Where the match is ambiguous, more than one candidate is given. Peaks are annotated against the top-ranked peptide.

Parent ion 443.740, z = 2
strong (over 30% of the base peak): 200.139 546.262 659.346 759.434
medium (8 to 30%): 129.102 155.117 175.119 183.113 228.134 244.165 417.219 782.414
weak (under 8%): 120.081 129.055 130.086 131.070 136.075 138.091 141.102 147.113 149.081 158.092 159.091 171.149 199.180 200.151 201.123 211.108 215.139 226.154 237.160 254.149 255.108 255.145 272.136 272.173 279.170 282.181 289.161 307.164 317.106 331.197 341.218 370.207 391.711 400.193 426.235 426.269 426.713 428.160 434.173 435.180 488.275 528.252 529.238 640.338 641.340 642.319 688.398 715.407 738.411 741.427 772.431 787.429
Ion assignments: 158.092 = y1-NH3; 175.119 = y1; 200.139 = a2; 211.108 = b2-NH3; 228.134 = b2; 272.136 = y2-NH3; 289.161 = y2; 341.218 = b3; 400.193 = y3-NH3; 417.219 = y3; 528.252 = y4-H2O; 529.238 = y4-NH3; 546.262 = y4; 641.340 = y5-H2O; 642.319 = y5-NH3; 659.346 = y5; 772.431 = y6
Proposed sequence: NLLEQNR (99%)
Modifications: none; Cleavages seen: 6 of 6; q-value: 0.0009; Protein match: ABC transporter domain-containing protein (AXG93_4022s1190, A0A176VZB6); Location: 696-702; Taxon: Marchantia polymorpha

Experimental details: The sample comes from Marchantia polymorpha. Proteins were digested with trypsin. Instrument = Orbitrap Exploris 480; fragmentation = HCD.